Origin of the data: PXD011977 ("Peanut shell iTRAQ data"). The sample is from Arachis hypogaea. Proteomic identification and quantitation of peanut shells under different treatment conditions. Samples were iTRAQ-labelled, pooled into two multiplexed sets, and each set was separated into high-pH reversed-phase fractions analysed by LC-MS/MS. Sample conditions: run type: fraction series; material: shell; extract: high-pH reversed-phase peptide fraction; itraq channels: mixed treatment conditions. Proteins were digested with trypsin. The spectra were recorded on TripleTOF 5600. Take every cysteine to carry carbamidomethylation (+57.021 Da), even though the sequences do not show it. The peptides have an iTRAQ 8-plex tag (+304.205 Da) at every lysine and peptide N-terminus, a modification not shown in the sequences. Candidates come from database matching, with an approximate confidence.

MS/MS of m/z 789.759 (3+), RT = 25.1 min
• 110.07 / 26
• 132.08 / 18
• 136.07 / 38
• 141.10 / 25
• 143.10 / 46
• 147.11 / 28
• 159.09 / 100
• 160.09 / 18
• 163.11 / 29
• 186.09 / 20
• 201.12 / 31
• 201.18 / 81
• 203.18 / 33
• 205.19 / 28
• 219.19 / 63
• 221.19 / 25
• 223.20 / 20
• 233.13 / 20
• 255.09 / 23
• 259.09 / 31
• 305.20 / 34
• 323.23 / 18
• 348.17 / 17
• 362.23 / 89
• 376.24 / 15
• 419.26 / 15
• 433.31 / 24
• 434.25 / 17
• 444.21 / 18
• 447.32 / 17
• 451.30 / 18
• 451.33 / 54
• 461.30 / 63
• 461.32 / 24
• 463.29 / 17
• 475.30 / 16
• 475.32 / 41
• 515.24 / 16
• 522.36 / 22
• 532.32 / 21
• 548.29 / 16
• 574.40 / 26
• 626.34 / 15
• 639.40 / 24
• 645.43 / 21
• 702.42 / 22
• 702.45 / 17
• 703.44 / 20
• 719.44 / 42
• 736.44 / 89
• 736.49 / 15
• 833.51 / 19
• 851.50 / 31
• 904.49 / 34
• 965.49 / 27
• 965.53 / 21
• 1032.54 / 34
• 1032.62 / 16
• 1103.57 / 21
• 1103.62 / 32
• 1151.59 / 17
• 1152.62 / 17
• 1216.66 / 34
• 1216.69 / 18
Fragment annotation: 451.33 (y1 +K) | 639.40 (y3 +ST) | 736.44 (y4 +P) | 965.53 (y6 +ND) | 1151.59 (y7 +W) | 362.23 (b1 +G) | 461.30 (b2 +V) | 574.40 (b3 +L) | 702.45 (b4 +Q) | 1032.54 (b7 +SDQ) | 1103.62 (b8 +A) | 1216.69 (b9 +L) | 719.44 (y4-NH3) | 433.31 (a2) | 159.09 (W immonium)
Peptide candidates: {"GVLQSDQALWNDPSTK": "very high"}
Mods: only the fixed ones; Theoretical neutral mass: 2366.2691 Da; Intensity explained: 34%; Bond coverage: 11 of 15